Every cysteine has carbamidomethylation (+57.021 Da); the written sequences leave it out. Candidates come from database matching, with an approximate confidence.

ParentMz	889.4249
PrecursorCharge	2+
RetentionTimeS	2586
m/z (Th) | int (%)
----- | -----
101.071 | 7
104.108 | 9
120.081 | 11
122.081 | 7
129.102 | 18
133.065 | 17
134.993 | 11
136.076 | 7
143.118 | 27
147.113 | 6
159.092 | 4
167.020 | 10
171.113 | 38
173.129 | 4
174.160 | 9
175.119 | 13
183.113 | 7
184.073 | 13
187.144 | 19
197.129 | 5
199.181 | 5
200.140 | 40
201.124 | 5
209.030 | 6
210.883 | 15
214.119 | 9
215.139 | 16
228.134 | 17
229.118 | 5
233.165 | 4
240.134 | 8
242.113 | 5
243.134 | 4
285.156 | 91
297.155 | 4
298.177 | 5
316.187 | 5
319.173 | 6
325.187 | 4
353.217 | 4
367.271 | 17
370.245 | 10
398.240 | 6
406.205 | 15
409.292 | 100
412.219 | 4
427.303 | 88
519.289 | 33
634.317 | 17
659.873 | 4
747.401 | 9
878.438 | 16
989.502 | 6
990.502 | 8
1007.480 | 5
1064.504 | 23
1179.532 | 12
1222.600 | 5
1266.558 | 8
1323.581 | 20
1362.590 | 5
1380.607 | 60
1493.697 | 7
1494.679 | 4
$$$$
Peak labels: y1 175.119, y3 319.173, y4 406.205, y5 519.289, y6 634.317, y7 747.401, y8 878.438, y9 1007.480, y10 1064.504, y11 1179.532, y12 1266.558, y13 1323.581, y14 1380.607, y15 1493.697, b2 171.113, b3 285.156, b4 398.240, y14-18 1362.590, a2 143.118, a4 370.245, LS-28 internal 173.129, LS-18 internal 183.113, NI-28 internal 200.140, LS internal 201.124, VN internal 214.119, NI internal 228.134, LD internal 229.118
Candidate peptides:
- AVNIGGSDGEMLDLSGSR, 99%
Mods: none | Share of listed intensity explained: 52% | From protein: SH3_10 domain-containing protein (A0A1I8HNL6)

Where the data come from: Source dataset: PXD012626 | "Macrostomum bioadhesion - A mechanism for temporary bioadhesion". Biological source: Macrostomum lignano. Proteins were subjected to digestion with trypsin. Precursors were fragmented using HCD; instrument: Q Exactive.